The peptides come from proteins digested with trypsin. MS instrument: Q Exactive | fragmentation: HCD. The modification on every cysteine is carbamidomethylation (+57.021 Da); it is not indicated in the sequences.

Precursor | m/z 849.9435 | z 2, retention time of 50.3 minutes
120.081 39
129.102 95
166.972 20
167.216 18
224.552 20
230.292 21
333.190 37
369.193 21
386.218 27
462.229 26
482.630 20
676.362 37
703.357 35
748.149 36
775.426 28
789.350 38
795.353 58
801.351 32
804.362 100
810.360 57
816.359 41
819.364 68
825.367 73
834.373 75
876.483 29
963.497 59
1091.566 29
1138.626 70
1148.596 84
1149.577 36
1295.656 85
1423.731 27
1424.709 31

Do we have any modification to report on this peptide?
Nope.

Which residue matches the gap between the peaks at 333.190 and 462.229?
The difference is 129.039, which corresponds to glutamate (E), residue mass 129.043.

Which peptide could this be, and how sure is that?
* KFQFGQSTVTLETGR	99%

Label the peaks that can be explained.
F immonium 120.081
y3+ 333.190
b3-H2O+ 386.218
y4+ 462.229
y6+ 676.362
y13-H2O++ 703.357
y7+ 775.426
y8+ 876.483
y9+ 963.497
y10+ 1091.566
y11+ 1148.596
y12+ 1295.656
y13+ 1423.731

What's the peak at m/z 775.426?
The peak at m/z 775.426 is y7+: the last 7 residues (VTLETGR), charge 1+.

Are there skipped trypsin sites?
1, namely after K1.